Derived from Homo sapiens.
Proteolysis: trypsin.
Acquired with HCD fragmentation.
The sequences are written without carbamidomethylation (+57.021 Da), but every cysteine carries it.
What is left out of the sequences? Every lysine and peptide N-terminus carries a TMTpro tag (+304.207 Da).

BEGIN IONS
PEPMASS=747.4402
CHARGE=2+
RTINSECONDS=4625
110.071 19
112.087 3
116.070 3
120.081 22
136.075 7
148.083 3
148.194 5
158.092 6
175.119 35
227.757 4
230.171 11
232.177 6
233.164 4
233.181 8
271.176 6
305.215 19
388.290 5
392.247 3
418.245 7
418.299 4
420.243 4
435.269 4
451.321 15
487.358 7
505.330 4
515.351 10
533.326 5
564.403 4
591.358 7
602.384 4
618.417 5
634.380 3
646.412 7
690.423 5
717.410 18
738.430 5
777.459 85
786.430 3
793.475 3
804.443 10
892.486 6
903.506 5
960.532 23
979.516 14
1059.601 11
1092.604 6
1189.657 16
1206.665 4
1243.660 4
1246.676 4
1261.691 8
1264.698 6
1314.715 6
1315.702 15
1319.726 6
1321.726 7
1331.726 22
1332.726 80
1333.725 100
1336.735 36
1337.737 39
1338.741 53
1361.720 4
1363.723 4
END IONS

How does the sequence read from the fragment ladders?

Converting the precursor at m/z 747.4402 (2+) to neutral mass gives 1492.866 Da.

y series, reading in from the C-terminus, initial value water plus a proton (19.018):
y1 175.119: +156.101 = R
y3 435.269: +260.150 = a gap that could be F + L/I
y? 591.358: +156.089 = a gap that could be R, or G + V
y? 690.423: +99.065 = V
y? 777.459: +87.036 = S
y? 892.486: +115.027 = D
y? 979.516: +87.030 = S
y? 1092.604: +113.088 = L/I
The last y ion falls 401.27 short of MH+, which corresponds to P with the terminal +304.21

For the b series, read from the N-terminus and start from a proton (1.007):
b2 515.351: +514.344 = a gap that could be L/I + P, after taking off the terminal +304.21
b3 602.384: +87.033 = S
b4 717.410: +115.026 = D
b5 804.443: +87.033 = S
b6 903.506: +99.063 = V
b7 960.532: +57.026 = G
b8 1059.601: +99.069 = V
b9 1206.665: +147.064 = F
Going from the last b ion to the whole peptide (MH+ minus water): 269.20 = a gap that could be L/I + R

b 1206.665 plus y 175.119 differs from the neutral mass plus two protons by 113.10 = L/I

Matched peptide: PISDSVGVFLR. Calculated mass: 1492.857 Da. The mass differences alone cannot distinguish L from I.

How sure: 99%
Peak annotations: 112.087 -> immonium R-NH3 | 120.081 -> immonium F | 158.092 -> y1-NH3 | 175.119 -> y1 | 271.176 -> y2-NH3 | 305.215 -> whole tag | 418.245 -> y3-NH3 | 435.269 -> y3 | 487.358 -> a2 | 515.351 -> b2 | 591.358 -> y5 | 602.384 -> b3 | 690.423 -> y6 | 717.410 -> b4 | 738.430 -> p-H2O++ | 777.459 -> y7 | 786.430 -> b5-H2O | 804.443 -> b5 | 892.486 -> y8 | 903.506 -> b6 | 960.532 -> b7 | 979.516 -> y9 | 1059.601 -> b8 | 1092.604 -> y10 | 1206.665 -> b9